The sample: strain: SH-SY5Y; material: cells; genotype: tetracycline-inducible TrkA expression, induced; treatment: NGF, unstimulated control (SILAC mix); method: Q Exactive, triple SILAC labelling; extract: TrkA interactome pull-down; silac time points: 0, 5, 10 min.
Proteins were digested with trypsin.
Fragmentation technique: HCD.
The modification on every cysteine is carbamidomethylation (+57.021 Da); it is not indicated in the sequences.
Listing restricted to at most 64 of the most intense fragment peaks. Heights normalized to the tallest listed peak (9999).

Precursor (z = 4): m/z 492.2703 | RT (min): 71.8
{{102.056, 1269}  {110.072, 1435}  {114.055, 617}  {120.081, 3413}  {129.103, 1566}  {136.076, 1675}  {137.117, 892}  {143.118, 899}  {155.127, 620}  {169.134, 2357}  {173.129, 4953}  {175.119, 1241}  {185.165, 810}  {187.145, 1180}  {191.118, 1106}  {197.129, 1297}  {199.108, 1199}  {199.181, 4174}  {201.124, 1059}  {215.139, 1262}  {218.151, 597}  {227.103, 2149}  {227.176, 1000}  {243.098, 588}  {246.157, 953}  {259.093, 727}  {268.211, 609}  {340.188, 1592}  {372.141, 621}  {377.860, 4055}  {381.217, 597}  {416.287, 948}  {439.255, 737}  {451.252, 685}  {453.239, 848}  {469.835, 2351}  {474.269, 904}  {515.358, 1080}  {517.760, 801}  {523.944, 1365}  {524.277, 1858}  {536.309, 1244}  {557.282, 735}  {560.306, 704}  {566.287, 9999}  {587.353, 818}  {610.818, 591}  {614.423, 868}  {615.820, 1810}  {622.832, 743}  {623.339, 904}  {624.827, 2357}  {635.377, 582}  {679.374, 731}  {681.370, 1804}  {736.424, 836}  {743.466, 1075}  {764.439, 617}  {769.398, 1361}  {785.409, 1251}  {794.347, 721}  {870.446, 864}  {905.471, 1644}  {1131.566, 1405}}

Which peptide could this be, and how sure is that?
SLPVPQ(deam)LVPETEDEKKR
Probability correct: 99%

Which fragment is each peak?
175.119 y1 | 905.471 y7 | 453.239 y7++ | 517.760 y8++ | 1131.566 y9 | 566.287 y9++ | 377.860 y9+++ | 615.820 y10++ | 785.409 y13++ | 523.944 y13+++ | 201.124 b2 | 623.339 b6 | 736.424 b7 | 557.282 y9-H2O++ | 173.129 a2 | 340.188 internal-PQ(deam)L | 439.255 internal-VPQ(deam)L | 536.309 internal-PVPQ(deam)L | 635.377 internal-PVPQ(deam)LV | 102.056 imm(E) | 524.277 y13+++ isotope

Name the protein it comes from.
Cytosolic acyl coenzyme A thioester hydrolase (ACOT7, O00154), residues 341 to 357.

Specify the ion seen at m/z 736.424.
m/z 736.424 is identified as b7, representing the first 7 residues (SLPVPQL), charge 1+.